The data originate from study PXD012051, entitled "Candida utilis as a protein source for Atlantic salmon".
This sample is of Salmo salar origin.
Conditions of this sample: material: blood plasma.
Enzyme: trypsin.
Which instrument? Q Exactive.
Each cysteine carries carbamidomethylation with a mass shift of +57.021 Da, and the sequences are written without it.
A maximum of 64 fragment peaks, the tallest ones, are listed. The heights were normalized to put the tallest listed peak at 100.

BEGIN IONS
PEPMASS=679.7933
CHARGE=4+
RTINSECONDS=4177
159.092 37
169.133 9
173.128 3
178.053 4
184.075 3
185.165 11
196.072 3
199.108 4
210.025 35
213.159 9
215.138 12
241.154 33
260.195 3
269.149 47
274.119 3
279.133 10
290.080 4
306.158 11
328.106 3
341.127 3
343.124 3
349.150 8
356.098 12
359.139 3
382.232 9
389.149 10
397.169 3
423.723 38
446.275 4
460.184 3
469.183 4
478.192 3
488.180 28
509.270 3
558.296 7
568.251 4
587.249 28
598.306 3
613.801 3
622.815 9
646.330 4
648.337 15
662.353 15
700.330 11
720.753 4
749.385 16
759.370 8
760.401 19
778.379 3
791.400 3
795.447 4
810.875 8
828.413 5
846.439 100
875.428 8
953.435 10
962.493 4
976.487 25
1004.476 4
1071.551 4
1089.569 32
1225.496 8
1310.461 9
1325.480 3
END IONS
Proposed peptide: GSSEMDCNDKGEWSSTVPTCEVIK 0.60
Precursor neutral mass: 2715.144 Da
Peak labels:
846.44  y_7
423.72  y_7(2+)
159.09  immonium W
587.25  int. PTCEV
488.18  int. PTCE
749.39  y_6
648.34  y_5
700.33  int. PTCEVI
389.15  int. CEV
1310.46  b_12
759.37  y_13-H2O(2+)
558.30  y_10-H2O(2+)
359.14  int. PTC
343.12  b_4-H2O
341.13  int. PTC-H2O
260.20  y_2
460.18  int. GEWS